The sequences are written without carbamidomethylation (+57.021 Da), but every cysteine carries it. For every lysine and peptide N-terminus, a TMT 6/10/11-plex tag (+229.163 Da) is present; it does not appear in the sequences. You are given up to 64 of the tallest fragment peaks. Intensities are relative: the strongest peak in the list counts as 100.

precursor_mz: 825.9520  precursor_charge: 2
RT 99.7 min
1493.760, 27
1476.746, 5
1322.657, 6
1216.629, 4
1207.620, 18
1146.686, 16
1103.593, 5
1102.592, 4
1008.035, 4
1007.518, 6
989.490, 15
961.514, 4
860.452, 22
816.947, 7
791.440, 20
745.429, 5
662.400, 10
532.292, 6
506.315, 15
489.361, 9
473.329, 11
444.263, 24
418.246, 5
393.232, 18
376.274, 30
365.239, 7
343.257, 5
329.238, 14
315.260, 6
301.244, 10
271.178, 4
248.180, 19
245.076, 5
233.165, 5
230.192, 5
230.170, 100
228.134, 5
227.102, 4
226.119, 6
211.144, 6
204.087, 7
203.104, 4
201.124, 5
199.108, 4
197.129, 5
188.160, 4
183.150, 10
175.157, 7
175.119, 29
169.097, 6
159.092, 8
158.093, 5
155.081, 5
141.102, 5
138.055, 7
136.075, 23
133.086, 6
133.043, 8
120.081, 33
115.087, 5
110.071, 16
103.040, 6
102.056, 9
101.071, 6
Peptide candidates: {"VDSLTDEINFLR": "firm, 99%"}
Modifications: only the fixed ones | Monoisotopic mass: 1649.8827 Da | Error: +4.1 ppm | Share of listed intensity explained: 50% | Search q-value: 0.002 | Source protein: IF rod domain-containing protein (F7D281) | Residues: 309-320 | Stretches of unproven order: S3-L4, F10-L11
Peak annotations: imm E 102.056, imm F 120.081, y1-NH3 158.093, y1 175.119, whole tag 230.170, y2-NH3 271.178, a1 301.244, b1 329.238, y3-NH3 418.246, b2 444.263, y4-NH3 532.292, y5 662.400, b5 745.429, y6 791.440, prec-H2O++ 816.947, b6 860.452, b7 989.490, y8 1007.518, b8 1102.592, y9-NH3 1103.593, y10 1207.620, b9 1216.629, y11 1322.657

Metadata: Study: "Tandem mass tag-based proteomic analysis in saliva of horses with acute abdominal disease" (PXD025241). The sample was taken from Equus caballus. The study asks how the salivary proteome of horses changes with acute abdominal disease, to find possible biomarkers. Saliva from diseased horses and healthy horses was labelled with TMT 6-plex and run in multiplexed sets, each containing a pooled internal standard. The sample: material: saliva; mixed conditions: acute abdominal disease and healthy horses with pooled internal standard. Proteins were cut into peptides with trypsin. Spectra were acquired on Q Exactive Plus.